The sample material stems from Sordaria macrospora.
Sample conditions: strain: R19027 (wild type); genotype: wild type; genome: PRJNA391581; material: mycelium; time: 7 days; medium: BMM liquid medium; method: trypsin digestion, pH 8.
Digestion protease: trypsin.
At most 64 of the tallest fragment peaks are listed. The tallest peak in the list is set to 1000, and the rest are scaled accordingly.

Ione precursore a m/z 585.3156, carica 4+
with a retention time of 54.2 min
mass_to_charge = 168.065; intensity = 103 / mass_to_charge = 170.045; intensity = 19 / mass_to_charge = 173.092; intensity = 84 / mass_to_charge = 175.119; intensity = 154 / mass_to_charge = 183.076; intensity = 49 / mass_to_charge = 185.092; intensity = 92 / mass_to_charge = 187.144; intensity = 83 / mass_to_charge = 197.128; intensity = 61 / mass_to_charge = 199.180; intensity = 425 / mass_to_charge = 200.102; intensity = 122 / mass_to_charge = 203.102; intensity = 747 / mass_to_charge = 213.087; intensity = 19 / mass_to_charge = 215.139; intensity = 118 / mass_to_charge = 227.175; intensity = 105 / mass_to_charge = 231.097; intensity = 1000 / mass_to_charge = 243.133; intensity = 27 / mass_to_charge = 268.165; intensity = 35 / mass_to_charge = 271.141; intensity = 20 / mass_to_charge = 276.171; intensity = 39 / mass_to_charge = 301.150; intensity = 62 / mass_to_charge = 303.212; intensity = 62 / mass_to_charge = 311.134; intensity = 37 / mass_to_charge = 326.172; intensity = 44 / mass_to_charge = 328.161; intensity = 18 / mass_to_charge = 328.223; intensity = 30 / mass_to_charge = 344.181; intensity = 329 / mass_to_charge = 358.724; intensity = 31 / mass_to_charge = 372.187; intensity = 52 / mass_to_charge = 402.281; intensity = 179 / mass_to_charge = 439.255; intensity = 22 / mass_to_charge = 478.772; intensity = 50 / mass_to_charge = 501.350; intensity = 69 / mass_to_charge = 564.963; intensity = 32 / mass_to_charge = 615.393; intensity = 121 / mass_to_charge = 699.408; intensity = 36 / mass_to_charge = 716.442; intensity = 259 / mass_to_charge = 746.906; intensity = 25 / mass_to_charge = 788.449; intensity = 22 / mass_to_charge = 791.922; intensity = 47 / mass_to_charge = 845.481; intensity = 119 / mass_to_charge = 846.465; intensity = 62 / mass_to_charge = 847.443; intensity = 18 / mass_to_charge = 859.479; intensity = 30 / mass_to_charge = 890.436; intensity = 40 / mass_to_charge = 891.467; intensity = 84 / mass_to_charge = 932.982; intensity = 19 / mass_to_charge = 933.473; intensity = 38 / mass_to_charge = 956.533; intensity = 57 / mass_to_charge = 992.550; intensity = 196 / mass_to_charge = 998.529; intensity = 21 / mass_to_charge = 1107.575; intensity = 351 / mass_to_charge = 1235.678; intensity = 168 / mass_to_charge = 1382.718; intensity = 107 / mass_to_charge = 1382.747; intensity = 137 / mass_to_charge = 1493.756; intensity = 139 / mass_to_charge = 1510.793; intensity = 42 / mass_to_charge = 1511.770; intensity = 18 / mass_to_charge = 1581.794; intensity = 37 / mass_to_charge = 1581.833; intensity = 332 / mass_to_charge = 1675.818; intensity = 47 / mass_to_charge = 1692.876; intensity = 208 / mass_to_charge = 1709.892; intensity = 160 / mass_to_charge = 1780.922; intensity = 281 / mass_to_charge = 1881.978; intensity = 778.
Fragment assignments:
175.119  y1 +R
303.212  y2 +K
402.281  y3 +V
501.350  y4 +V
615.393  y5 +N
716.442  y6 +T
358.724  y6²⁺
845.481  y7 +E
992.550  y8 +F
1107.575  y9 +D
1235.678  y10 +K
1382.747  y11 +F
1510.793  y12 +Q
1581.833  y13 +A
1709.892  y14 +Q
1780.922  y15 +A
1881.978  y16 +T
231.097  b2 +TE
344.181  b3 +L
1493.756  b13
699.408  y6-NH3
1692.876  y14-NH3
932.982  y16-NH3²⁺
213.087  b2-H2O
326.172  b3-H2O
439.255  b4-H2O
203.102  a2
173.092  internal TA
187.144  internal IT-CO
197.128  internal IT-H2O
199.180  internal LI-CO
200.102  internal AQ
215.139  internal IT
227.175  internal LI
243.133  internal EL
271.141  internal AQA
276.171  internal FK
301.150  internal TAQ
328.161  internal QAQ
328.223  internal LIT
372.187  internal TAQA
Interpretation: TELITAQAQFKDFETNVVKR
Estimated probability: 99%
Modified residues: none | Molecular formula: C104H168N28O33 | Matched intensity: 87% | Cleavages seen: 18 of 19 | From protein: PH domain-containing protein (SMACR_06313, A0A8S9A2Y7) | Residues: 211-230 | Protein's organism: Sordaria macrospora | Order taken from the database: T1-E2